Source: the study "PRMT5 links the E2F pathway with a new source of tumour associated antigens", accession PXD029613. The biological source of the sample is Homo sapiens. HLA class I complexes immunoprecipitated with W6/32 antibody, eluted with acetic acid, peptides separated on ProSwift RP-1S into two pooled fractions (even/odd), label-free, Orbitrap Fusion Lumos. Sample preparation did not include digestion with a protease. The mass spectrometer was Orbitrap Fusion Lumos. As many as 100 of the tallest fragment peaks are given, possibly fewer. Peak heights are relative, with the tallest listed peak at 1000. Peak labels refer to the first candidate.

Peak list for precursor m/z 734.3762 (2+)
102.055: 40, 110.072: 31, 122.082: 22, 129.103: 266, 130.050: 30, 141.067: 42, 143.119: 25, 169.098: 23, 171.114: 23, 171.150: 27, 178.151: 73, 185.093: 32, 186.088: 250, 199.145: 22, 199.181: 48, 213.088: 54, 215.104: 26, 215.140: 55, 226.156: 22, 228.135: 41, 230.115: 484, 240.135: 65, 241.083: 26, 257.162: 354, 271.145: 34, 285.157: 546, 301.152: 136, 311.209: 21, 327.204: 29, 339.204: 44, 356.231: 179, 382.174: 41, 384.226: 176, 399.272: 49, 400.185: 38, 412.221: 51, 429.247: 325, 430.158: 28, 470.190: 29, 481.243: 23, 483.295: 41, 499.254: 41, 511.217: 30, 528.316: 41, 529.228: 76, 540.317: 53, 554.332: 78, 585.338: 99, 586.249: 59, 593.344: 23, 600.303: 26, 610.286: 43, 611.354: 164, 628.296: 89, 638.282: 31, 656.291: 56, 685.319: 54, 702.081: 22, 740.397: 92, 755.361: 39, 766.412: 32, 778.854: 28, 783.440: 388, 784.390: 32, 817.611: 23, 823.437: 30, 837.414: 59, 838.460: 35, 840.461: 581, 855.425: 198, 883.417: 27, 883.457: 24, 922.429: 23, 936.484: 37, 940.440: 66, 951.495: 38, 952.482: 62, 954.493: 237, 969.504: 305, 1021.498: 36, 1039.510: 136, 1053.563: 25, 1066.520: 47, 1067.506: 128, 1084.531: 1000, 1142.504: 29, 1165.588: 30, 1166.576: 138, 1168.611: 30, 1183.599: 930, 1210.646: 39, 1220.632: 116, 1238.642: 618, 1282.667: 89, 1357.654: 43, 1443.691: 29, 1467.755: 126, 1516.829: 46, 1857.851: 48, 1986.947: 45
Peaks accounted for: 230.12 y2 +PD-[Amidated] | 301.15 y3 +A | 429.25 y4 +K | 528.32 y5 +V | 585.34 y6 +G | 783.44 y8 +PT | 840.46 y9 +G | 969.50 y10 +E | 1084.53 y11 +D | 1183.60 y12 +V | 1282.67 y13 +V | 186.09 b3 +GGA | 285.16 b4 +V | 384.23 b5 +V | 499.25 b6 +D | 628.30 b7 +E | 685.32 b8 +G | 883.42 b10 +PT | 940.44 b11 +G | 1039.51 b12 +V | 1238.64 b14 +KA | 412.22 y4-NH3 | 766.41 y8-NH3 | 823.44 y9-NH3 | 951.50 y10-H2O | 952.48 y10-NH3 | 1066.52 y11-H2O | 1067.51 y11-NH3 | 1165.59 y12-H2O | 1166.58 y12-NH3 | 481.24 b6-H2O | 610.29 b7-H2O | 922.43 b11-H2O | 1021.50 b12-H2O | 1220.63 b14-H2O | 257.16 a4 | 356.23 a5 | 600.30 a7 | 855.43 a10 | 1210.65 a14 | 1467.76 p | 143.12 AV-CO internal | 169.10 AP internal | 171.11 AV internal | 171.15 VV-CO internal | 199.15 VV internal | 215.10 VD internal | 228.14 GAV internal | 327.20 GAVV internal | 483.30 PTGVK internal | 554.33 PTGVKA internal | 102.06 Imm-E
Leading candidate: GGAVVDEGPTGVKAPD-[Amidated]
Match probability: 0.99
Mods: amidation on the C-terminus
Chemical formula: C62H102N18O23
Theoretical neutral mass: 1466.7365 Da
Precursor mass error: +0.9 ppm
Share of listed intensity explained: 77%
Organism: Homo sapiens
Observed mass: 1466.738 Da